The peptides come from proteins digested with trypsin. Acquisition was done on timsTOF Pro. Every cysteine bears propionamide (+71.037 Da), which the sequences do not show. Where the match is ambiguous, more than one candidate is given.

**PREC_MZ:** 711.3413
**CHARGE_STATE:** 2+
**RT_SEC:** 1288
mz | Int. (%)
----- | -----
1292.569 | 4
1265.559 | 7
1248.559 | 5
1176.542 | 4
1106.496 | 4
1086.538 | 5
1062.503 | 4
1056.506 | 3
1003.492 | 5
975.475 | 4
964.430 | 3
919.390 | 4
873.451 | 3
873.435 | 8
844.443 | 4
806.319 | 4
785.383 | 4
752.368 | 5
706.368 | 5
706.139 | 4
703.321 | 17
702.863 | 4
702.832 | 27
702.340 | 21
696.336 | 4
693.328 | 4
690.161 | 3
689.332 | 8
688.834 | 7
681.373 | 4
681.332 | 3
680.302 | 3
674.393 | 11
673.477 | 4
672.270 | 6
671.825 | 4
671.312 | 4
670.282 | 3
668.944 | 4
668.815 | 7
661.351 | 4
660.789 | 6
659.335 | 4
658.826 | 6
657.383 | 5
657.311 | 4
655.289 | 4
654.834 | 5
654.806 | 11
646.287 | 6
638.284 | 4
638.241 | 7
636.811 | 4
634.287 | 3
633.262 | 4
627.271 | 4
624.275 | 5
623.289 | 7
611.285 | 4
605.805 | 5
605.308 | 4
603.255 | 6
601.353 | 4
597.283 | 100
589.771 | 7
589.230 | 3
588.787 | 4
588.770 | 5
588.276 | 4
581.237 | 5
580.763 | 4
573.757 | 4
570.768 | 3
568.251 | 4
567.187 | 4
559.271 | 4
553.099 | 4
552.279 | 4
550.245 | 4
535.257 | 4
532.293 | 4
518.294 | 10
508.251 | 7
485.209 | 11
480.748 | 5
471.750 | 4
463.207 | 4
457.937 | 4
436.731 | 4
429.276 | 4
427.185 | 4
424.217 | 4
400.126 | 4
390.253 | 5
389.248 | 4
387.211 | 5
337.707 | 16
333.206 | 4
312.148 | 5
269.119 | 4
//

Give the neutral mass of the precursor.
It is 1420.668 Da, since (m/z − 1.00728) × 2 gives that value.

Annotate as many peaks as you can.
389.248 y3 +ITR; 518.294 y4 +E; 674.393 y5 +R; 337.707 y5++; 597.283 y9++; 654.806 y10++ +D; 633.262 b5; 573.757 b9++; 624.275 b10++ +T; 873.435 y7-NH3; 436.731 y7-H2O++; 1176.542 y9-NH3; 588.276 y9-H2O++; 588.770 y9-NH3++; 646.287 y10-NH3++; 702.340 prec-H2O++; 702.832 prec-NH3++

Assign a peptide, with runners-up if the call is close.
LDCETDREITR
Estimated confidence: very high

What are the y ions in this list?
y3, y4, y5, y9 and y10.

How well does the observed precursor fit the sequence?
m/z (calc) = 711.3381; error = +4.5 ppm.

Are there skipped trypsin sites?
The number of missed sites is 1: after R7.

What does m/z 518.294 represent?
m/z 518.294 = y4; the last 4 residues (EITR), charge 1+.